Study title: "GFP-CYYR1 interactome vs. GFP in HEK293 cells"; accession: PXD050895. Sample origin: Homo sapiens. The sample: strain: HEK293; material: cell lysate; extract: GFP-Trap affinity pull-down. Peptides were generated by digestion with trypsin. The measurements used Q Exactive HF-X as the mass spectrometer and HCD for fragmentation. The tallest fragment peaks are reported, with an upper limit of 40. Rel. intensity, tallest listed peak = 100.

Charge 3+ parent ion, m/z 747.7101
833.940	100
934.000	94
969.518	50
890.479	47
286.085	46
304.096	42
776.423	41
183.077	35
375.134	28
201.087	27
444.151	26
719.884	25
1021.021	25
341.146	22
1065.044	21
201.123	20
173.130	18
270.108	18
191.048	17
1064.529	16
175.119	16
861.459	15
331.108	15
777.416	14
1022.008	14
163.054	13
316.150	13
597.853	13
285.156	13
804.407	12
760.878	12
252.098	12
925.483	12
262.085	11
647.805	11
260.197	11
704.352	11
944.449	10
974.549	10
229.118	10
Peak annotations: 260.197: y2+, 597.853: y10++, 719.884: y12++, 776.423: y13++, 833.940: y14++, 890.479: y15++, 934.000: y16++, 969.518: y17++, 1021.021: y18++, 1064.529: y19++, 201.087: b2+, 304.096: b3+, 375.134: b4+, 925.483: y16-NH3++, 183.077: b2-H2O+, 286.085: b3-H2O+, 444.151: b5-H2O+, 163.054: internal SC-CO, 173.130: internal SI-CO, 191.048: internal SC, 201.123: internal SI, 229.118: internal ID, 262.085: internal SCA, 316.150: internal SID
Shortlist:
  (ac)-ASCASIDIEDATQHLRDILK	99%
PTMs: acetylation on the N-terminus; Chemical formula: C94H157N27O34S; Calculated mass: 2240.1107 Da; Mass error: -1.0 ppm; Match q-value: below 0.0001; Taxon: Homo sapiens; Order not shown by the fragments: E9-D10, A11-I18, L19-K20